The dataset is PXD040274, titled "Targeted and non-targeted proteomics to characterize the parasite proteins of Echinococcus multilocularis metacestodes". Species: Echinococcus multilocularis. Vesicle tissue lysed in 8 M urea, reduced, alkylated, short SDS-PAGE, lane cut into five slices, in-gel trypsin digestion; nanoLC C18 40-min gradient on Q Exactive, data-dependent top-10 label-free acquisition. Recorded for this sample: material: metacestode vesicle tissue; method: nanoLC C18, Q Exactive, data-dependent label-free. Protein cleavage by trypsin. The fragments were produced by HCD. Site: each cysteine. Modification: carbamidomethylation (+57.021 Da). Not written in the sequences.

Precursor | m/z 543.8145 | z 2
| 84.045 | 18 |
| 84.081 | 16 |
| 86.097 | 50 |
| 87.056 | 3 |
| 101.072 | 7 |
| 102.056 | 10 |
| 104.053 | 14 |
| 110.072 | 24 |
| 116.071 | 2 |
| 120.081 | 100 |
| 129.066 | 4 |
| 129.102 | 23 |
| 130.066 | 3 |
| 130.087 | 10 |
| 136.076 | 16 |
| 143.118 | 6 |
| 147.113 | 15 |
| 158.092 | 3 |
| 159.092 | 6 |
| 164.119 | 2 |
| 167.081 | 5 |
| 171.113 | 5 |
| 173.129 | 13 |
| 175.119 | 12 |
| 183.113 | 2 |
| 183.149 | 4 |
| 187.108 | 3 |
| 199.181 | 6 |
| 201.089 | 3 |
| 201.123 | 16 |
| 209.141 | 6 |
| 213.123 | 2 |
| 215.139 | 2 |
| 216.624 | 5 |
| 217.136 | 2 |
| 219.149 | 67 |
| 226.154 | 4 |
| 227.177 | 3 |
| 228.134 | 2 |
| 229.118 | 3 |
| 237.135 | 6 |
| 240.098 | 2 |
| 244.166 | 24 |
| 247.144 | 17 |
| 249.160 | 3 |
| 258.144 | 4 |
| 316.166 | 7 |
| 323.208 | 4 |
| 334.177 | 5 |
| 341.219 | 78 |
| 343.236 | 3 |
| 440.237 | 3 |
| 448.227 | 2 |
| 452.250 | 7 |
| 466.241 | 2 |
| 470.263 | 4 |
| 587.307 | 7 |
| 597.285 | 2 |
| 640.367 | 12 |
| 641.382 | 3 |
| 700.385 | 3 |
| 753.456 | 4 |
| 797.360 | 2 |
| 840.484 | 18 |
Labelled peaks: 120.08 F immonium, 341.22 y3, 219.15 a2, 86.10 L/I immonium, 244.17 y2, 129.10 y1-H2O, 840.48 y8, 84.05 E-H2O immonium, 247.14 b2, 84.08 K-NH3 immonium, 201.12 internal SL, 147.11 y1, 173.13 internal SL-CO, 640.37 y6, 102.06 E immonium, 130.09 y1-NH3, 316.17 b3-H2O, 452.25 y4-H2O, 143.12 internal LG-CO, 171.11 internal LG, 334.18 b3, 323.21 y3-H2O, 258.14 internal SLG, 226.15 y2-H2O, 470.26 y4, 753.46 y7, 187.11 internal VS, 183.11 internal SL-H2O
Possible identities:
#1 FVSLGIEPPK (99%)
Modified residues: none
Chemical formula: C52H83N11O14
Calculated monoisotopic mass: 1085.6121 Da
Mass error: +2.2 ppm
Backbone bonds with an ion: 7 of 9
Protein's organism: Echinococcus multilocularis
Observed mass: 1085.614 Da